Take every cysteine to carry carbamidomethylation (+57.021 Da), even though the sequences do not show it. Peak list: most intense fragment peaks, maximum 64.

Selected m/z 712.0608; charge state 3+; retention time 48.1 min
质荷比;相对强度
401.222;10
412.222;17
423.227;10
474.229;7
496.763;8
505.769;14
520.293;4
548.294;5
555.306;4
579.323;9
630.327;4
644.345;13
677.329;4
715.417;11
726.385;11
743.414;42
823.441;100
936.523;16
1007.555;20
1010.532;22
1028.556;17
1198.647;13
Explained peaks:
401.22  int. PFGV
412.22  y(7)^2
423.23  y(3)
474.23  b(4)
579.32  y(5)
630.33  b(6)
644.35  int. PSW(kyn)VGI
677.33  int. PFGVFE
715.42  a(7)
726.39  y(6)
743.41  b(7)
823.44  y(7)
936.52  y(8)
1007.56  y(9)
1010.53  b(10)-H2O
1028.56  b(10)
1198.65  b(12)
Peptide call: VPSW(kyn)VGIPTSVALPFGVFEK
Confidence: good
Could also be: none close
Theoretical neutral mass: 2133.1510 Da
Mass error: +4.5 ppm
Bonds covered: 10 of 19
Measured neutral mass: 2133.161 Da
Stretches of unproven order: V1-W4, V5-G6, P8-S10, G16-V17, F18-K20

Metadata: Sample origin: Arabidopsis thaliana. The sample: strain: Col-0; time: 2.5 weeks growth; medium: soil, 16 hour photoperiod. The peptides come from proteins digested with trypsin. Source instrument: Q Exactive.